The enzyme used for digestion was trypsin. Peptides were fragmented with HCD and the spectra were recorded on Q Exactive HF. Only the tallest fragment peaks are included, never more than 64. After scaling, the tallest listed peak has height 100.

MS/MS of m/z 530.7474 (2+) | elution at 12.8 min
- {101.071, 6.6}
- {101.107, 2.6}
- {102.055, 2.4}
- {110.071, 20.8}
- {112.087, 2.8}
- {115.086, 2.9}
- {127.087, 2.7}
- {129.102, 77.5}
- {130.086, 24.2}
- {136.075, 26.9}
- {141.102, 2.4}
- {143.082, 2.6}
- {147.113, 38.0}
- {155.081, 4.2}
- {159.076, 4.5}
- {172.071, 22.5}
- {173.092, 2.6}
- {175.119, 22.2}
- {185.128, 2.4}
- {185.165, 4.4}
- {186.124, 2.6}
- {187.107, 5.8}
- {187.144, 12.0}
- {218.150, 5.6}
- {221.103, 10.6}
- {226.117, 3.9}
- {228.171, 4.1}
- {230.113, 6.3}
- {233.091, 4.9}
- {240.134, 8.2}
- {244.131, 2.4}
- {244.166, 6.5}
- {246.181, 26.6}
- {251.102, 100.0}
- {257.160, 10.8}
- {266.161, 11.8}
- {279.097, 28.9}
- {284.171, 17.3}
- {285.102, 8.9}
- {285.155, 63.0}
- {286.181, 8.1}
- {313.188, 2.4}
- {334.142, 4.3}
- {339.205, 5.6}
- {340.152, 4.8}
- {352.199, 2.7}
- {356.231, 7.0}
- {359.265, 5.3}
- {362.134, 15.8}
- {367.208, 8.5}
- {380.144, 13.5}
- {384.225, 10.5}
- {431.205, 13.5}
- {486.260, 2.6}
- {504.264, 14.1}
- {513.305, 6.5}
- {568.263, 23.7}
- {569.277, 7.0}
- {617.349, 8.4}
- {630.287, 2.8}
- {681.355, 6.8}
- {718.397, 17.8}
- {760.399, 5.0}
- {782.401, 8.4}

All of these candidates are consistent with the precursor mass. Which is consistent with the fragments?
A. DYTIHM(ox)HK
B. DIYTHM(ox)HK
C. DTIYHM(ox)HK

A

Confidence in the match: high
Interpreted peaks:
  147.113 y1
  284.171 y2
  431.205 y3
  568.263 y4
  681.355 y5
  782.401 y6
  279.097 b2
  380.144 b3
  630.287 b5
  129.102 y1-H2O
  130.086 y1-NH3
  266.161 y2-H2O
  367.208 y3-CH4SO
  504.264 y4-CH4SO
  617.349 y5-CH4SO
  718.397 y6-CH4SO
  362.134 b3-H2O
  251.102 a2
  285.102 HM(ox) internal
  352.199 TIH internal
  101.107 Imm-K
  110.071 Imm-H
  136.075 Imm-Y